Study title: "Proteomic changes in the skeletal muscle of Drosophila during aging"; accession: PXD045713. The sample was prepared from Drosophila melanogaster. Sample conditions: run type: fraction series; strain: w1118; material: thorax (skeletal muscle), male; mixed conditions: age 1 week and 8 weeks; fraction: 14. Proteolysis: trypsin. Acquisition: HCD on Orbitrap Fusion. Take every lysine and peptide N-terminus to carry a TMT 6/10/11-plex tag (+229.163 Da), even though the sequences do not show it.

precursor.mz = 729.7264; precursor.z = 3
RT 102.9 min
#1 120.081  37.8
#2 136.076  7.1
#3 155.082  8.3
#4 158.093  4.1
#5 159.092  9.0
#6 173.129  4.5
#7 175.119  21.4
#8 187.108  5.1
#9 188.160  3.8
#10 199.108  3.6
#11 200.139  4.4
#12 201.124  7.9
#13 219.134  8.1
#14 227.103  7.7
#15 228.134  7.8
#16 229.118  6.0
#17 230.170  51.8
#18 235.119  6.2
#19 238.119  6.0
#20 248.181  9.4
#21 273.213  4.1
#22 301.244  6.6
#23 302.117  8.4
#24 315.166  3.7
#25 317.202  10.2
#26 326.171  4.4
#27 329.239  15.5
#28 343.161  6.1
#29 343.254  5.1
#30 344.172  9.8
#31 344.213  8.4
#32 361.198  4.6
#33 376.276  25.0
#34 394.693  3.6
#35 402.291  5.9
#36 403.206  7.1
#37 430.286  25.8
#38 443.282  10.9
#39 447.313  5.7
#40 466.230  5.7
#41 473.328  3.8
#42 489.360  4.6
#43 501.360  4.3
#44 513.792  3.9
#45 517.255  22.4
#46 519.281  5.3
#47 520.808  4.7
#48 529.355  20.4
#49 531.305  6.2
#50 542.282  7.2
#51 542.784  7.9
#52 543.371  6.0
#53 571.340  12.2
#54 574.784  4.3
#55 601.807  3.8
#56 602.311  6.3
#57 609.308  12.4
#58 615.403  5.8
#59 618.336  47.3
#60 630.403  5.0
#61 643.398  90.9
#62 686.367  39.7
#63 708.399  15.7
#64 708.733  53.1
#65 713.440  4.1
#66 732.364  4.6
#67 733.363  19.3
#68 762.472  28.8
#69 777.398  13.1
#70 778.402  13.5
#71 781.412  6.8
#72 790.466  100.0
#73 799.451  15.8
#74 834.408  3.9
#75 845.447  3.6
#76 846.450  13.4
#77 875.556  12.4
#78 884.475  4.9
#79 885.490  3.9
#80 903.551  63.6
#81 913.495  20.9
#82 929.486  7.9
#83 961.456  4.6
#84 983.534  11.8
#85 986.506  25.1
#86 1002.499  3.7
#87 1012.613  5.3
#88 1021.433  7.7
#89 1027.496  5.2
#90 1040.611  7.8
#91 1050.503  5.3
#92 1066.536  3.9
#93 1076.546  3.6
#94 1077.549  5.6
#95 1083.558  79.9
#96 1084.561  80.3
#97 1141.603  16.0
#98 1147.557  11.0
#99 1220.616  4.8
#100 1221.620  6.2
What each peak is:
  175.119 y1 +R
  361.198 y2 +W
  531.305 y4 +GI
  618.336 y5 +S
  733.363 y6 +D
  846.450 y7 +I
  1050.503 y9 +GM[Oxidation]
  1147.557 y10 +P
  329.239 b1 +V
  430.286 b2 +T
  529.355 b3 +V
  643.398 b4 +N
  790.466 b5 +F
  903.551 b6 +L
  1040.611 b7 +H
  520.808 b7^2
  158.093 y1-NH3
  344.172 y2-NH3
  929.486 y8-CH4SO
  986.506 y9-CH4SO
  1083.558 y10-CH4SO
  1220.616 y11-CH4SO
  301.244 a1
  402.291 a2
  501.360 a3
  615.403 a4
  762.472 a5
  875.556 a6
  1012.613 a7
  302.117 PGM[Oxidation] internal
  315.166 TVN internal
  120.081 imm F
  159.092 imm W
  230.170 tag ion
  1084.561 y10-CH4SO+i
  1221.620 y11-CH4SO+i
What it could be:
1. VTVNFLHPGM[Oxidation]IDSGIWR, 0.99
Modified residues: oxidation on M10
Molecular formula: C97[13C]4H156N25[15N]O26S
Precursor mass error: +2.9 ppm
Matched intensity: 60%
Measured neutral mass: 2186.157 Da